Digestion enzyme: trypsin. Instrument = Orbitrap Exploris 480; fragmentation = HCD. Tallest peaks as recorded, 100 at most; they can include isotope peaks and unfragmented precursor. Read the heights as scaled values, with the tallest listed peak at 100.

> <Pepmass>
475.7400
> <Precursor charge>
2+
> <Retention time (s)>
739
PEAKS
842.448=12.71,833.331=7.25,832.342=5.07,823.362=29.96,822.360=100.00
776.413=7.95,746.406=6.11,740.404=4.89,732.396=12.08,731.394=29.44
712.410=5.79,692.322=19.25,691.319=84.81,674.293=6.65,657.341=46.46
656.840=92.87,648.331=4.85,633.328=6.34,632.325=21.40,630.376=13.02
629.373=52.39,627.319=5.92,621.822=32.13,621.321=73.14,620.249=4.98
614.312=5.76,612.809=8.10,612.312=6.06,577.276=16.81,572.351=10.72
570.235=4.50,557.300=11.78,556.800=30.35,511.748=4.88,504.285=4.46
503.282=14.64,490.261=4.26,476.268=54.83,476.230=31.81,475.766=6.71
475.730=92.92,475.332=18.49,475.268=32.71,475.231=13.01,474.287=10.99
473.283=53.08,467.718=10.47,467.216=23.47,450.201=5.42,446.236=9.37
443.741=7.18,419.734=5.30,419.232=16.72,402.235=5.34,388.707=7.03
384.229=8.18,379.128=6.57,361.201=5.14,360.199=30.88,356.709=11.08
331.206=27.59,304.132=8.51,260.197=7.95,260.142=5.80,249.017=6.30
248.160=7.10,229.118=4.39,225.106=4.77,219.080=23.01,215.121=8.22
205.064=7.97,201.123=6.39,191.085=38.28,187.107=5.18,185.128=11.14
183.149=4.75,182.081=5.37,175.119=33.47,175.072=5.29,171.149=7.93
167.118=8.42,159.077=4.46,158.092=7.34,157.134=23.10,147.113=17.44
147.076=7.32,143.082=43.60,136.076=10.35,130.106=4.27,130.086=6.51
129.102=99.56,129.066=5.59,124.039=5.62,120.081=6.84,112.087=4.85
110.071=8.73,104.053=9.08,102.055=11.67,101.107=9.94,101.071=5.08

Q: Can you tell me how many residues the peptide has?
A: Length: 10 residues.

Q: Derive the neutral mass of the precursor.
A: 949.465 Da. Working: subtract the proton mass 1.00728 from the m/z, then multiply by 2.

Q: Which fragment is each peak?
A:
y1	175.119
y4	360.199
y5	473.283
y6	572.351
y7	629.373
y8	776.413
y8^2	388.707
b2	175.072
b4	379.128
y1-17	158.092
y8-64	712.410
y8-64^2	356.709
a2	147.076
precursor-64^2	443.741
Imm-M	104.053
Imm-R-17	112.087
y4 M+1	361.201
y5 M+1	474.287
y7 M+1	630.376

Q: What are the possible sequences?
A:
1) SSM[Oxidation]GVIGGAR [0.99]

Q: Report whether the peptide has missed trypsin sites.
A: No.

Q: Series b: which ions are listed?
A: b2 and b4.

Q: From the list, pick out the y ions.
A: y1, y4, y5, y6, y7 and y8.